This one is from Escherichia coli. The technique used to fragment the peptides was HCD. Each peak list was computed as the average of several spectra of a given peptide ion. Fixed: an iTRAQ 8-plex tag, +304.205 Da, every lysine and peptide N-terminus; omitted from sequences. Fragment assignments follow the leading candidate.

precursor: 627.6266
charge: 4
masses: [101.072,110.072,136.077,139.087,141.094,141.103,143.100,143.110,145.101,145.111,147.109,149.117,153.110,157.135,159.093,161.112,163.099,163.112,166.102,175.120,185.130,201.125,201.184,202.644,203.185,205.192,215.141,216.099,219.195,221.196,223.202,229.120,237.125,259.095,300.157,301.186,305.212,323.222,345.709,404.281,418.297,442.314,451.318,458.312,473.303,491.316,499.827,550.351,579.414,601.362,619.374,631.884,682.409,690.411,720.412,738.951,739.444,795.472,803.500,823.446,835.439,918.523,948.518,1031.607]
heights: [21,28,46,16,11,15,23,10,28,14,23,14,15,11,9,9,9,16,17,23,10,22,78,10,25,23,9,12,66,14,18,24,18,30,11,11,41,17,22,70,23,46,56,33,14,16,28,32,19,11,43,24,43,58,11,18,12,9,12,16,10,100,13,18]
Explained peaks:
imm Q	101.072
imm Y	136.077
internal AL-CO	157.135
internal AL	185.130
internal LD-CO	201.125
internal LT	215.141
internal SQ	216.099
internal LD	229.120
internal ALD	300.157
whole tag	305.212
b1	404.281
y2^2+	442.314
y1	451.318
b2-H2O	473.303
b2	491.316
y3^2+	499.827
y4^2+	550.351
b3-H2O	601.362
b3	619.374
y5^2+	631.884
y6^2+	682.409
b4	690.411
y7^2+	738.951
y7^2+ 13C	739.444
b5	803.500
b6	918.523
b7	1031.607
Proposed peptide: VSQALDILTYTN[Deamidated]KK
Estimated probability: 0.99
Chemical formula: C92[13C]21H191N26[15N]3O33
Share of listed intensity explained: 52%
Cleavages seen: 13 of 13
Organism: Escherichia coli
Order not shown by the fragments: none